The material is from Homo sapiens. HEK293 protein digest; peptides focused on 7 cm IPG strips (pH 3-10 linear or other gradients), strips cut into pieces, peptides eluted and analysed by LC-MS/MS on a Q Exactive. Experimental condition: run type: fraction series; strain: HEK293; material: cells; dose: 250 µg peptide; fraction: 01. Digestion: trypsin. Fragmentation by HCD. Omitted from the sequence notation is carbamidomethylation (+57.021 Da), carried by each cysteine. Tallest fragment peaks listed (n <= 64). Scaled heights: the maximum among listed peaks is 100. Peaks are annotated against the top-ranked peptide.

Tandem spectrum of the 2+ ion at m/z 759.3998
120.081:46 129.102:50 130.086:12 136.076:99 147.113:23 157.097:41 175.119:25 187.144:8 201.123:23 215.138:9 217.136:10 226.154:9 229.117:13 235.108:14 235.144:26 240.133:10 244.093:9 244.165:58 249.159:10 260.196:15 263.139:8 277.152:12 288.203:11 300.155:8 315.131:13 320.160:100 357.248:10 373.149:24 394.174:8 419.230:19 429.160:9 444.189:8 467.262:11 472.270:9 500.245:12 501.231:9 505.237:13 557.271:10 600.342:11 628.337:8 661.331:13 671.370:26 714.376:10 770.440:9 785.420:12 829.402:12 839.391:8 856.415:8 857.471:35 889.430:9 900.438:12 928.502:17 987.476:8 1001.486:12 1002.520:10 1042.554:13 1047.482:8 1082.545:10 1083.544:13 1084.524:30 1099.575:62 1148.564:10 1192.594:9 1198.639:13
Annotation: 129.102 is a1, 130.086 is y1-NH3, 136.076 is Imm-Y, 147.113 is y1, 157.097 is b1, 201.123 is internal-DI-CO, 226.154 is y2-H2O, 229.117 is internal-DI, 235.144 is internal-YV-CO, 244.093 is internal-QD, 244.165 is y2, 263.139 is internal-YV, 315.131 is internal-AQD, 320.160 is b2, 357.248 is y3, 419.230 is b3, 472.270 is y4, 600.342 is y5, 661.331 is b6, 671.370 is y6, 770.440 is y7, 857.471 is y8, 928.502 is y9, 1042.554 is y10, 1082.545 is y11-NH3, 1083.544 is y11-NH3 isotope, 1099.575 is y11, 1198.639 is y12
Putative peptide: (carb)-IYVGNASVAQDIPK
Confidence: 0.99
Modified residues: carbamylation on the N-terminus | Formula: C67H108N18O22 | Monoisotopic mass: 1516.7886 Da | Explained intensity: 62% | Bonds covered: 13 of 13 | Stretches of unproven order: none